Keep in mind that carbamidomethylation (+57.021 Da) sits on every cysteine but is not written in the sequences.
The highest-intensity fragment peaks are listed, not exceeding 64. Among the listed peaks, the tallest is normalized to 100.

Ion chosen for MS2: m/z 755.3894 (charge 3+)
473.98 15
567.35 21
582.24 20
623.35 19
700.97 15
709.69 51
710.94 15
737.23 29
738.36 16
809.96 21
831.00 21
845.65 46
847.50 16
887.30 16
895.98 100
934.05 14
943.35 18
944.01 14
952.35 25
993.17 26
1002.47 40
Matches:
- HAGDLGNIVANAEGVAEATIVDK - 0.90
Molecular formula: C96H158N28O35; Calculated mass: 2263.1444 Da; Precursor mass error: +0.9 ppm; Cleavages seen: 7 of 22
Peaks accounted for:
567.35  b12(2+)
700.97  b15-H2O(2+)
709.69  b15(2+)
809.96  b17(2+)
845.65  b18(2+)
895.98  b19(2+)
952.35  b20(2+)
993.17  b21-H2O(2+)
1002.47  y10

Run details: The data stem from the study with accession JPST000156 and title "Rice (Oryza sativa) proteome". Derived from Oryza sativa. Tryptic digests of cultured rice cell proteins, optionally fractionated by SCX or IEF; nanoLC-MS/MS on an LTQ Orbitrap hybrid ion trap-orbitrap. Sample conditions: material: undifferentiated cultured cells; extract: tryptic digest. Proteolytic enzyme: trypsin. Instrument = LTQ Orbitrap. Low-resolution MS/MS; allow 0.5 m/z on fragment masses.